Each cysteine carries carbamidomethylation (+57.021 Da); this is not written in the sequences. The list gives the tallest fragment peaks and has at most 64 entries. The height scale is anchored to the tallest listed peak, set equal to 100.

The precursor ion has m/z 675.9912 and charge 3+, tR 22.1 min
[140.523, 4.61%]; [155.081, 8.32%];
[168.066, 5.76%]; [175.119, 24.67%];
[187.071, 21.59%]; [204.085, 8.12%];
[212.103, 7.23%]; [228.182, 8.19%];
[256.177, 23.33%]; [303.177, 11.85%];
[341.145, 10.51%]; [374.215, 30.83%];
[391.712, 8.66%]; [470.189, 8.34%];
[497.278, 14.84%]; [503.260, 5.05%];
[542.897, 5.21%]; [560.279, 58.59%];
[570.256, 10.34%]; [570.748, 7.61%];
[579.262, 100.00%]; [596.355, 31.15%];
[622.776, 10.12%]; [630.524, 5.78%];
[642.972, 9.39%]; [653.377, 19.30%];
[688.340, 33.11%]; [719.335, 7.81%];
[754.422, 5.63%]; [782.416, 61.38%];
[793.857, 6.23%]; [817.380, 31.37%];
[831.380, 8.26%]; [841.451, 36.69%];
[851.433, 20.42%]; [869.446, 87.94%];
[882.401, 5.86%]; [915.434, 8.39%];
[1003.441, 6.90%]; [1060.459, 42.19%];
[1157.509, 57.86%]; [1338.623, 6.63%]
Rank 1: RVPGSVGESPGGEEQGEAQR
Est. probability: 99%
Calculated mass: 2024.9512 Da; Intensity explained: 91%; Backbone bonds with an ion: 15 of 19; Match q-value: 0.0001; From protein: Uncharacterized protein (TGGT1_221870, S7VU24); Position in protein: 181-200; Taxon: Toxoplasma gondii
Annotation:
int. PG 155.081
y1 175.119
int. GE 187.071
int. PGG 212.103
a2 228.182
b2 256.177
y2 303.177
int. PGGE 341.145
y3 374.215
b8 2+ 391.712
int. PGGEE 470.189
b5 497.278
y4 503.260
y5 560.279
y11-H2O 2+ 570.256
y11-NH3 2+ 570.748
y11 2+ 579.262
b6 596.355
y12 2+ 622.776
b7 653.377
y6 688.340
a8 754.422
b8 782.416
y7 817.380
a9 841.451
b9-H2O 851.433
b9 869.446
y9 1003.441
y10 1060.459
y11 1157.509
b14 1338.623

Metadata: The sample analysed here came from Toxoplasma gondii GT1. RON4 immunoprecipitate run into SDS-PAGE gel, in-gel trypsin digestion, nanoLC (Easy nLC 1000, C18) on Q Exactive Plus Orbitrap. Protease used: trypsin. The instrument in this experiment was Q Exactive Plus.